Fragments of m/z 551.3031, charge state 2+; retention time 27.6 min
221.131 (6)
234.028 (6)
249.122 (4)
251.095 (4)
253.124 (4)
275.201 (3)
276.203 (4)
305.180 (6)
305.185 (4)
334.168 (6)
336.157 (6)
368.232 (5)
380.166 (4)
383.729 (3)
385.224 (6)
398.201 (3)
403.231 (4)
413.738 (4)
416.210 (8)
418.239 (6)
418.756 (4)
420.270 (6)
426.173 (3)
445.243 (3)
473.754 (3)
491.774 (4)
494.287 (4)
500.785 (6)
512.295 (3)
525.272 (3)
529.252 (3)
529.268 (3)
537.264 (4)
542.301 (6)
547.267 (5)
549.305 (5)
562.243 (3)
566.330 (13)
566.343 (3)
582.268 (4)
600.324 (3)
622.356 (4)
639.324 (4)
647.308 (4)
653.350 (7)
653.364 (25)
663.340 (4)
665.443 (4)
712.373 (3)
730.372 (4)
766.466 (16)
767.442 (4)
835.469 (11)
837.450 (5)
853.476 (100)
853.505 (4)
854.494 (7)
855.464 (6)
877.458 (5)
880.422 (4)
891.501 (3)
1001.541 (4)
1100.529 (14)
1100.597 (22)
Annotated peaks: y4 = 566.330; y5 +S = 653.364; y6^2+ +L = 383.729; y7 +S = 853.476; y8^2+ +F = 500.785; b2 +TF = 249.122; b3 +S = 336.157; y4-17 = 549.305; y7-18 = 835.469; y7-18^2+ = 418.239; y8-18^2+ = 491.774; b6-17 = 647.308; a2 = 221.131; prec-18^2+ = 542.301
Assignment: TFSLSQYKK (99%)
Formula: C51H80N12O15 | Calculated mass: 1100.5866 Da | Mass error: +4.6 ppm | Matched intensity: 44% | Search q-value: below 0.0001 | Neutral mass: 1100.592 Da

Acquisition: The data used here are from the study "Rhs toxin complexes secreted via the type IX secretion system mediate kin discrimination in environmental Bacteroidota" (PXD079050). In terms of species, the sample is from Chryseobacterium nematophagum. The sample: material: culture supernatant (secreted proteins); genotype: wild type; time: overnight culture; extract: TCA precipitation. enzyme=trypsin. Instrument of acquisition: timsTOF HT.